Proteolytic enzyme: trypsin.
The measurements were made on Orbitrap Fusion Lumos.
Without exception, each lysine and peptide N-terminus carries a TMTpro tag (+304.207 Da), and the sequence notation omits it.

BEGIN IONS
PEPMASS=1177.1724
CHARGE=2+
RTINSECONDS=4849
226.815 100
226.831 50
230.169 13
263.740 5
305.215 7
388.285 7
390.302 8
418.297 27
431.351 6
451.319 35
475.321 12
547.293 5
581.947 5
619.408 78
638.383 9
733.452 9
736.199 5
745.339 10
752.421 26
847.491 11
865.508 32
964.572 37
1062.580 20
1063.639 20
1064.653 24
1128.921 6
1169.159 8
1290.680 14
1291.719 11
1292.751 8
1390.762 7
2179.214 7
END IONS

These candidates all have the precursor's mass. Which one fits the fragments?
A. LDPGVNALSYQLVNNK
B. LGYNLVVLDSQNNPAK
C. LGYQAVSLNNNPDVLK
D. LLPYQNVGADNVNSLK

B

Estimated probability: 99%
Peaks accounted for: [(451.319, "y1"), (619.408, "y3"), (733.452, "y4"), (847.491, "y5"), (1062.580, "y7"), (1290.680, "y9"), (418.297, "b1"), (475.321, "b2"), (638.383, "b3"), (752.421, "b4"), (865.508, "b5"), (964.572, "b6"), (1063.639, "b7"), (390.302, "a1"), (305.215, "intact tag")]